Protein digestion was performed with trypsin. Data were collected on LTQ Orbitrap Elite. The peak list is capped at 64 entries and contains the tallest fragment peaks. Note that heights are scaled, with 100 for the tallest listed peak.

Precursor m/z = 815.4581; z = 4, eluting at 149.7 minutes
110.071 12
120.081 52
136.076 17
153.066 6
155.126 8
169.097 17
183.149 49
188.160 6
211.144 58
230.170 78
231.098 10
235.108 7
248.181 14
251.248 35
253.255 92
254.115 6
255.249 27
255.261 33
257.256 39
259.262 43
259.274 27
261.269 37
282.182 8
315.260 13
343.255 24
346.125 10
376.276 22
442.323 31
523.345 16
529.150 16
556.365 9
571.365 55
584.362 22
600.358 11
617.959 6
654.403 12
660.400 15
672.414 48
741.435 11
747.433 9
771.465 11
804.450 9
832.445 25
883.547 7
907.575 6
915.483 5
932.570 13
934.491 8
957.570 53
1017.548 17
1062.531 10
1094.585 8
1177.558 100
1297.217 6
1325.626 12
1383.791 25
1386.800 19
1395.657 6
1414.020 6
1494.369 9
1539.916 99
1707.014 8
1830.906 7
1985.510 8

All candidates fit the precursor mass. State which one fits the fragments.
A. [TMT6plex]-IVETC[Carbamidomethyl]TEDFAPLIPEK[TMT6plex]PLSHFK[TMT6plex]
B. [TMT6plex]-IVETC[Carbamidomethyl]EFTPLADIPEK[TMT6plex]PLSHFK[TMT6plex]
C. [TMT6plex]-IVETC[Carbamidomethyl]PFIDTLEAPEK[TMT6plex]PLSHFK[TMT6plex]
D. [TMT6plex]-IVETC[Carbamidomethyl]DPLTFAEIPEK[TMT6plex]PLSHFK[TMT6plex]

A. Looking at matched b and y ions, we get 14 for A, 10 for B, 10 for C and 11 for D.

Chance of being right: 99%
Matched peaks:
110.071	Imm-H
120.081	Imm-F
230.170	cleaved tag
282.182	APL internal
315.260	a1
343.255	b1
346.125	TED internal
376.276	y1
442.323	b2
523.345	y2
571.365	b3
584.362	PEK[TMT6plex] internal
654.403	b4-H2O
660.400	y3
672.414	b4
747.433	y4
804.450	a5
832.445	b5
907.575	PLIPEK[TMT6plex] internal
915.483	b6-H2O
932.570	y12²⁺
957.570	y6
1062.531	b7
1177.558	b8
1395.657	b10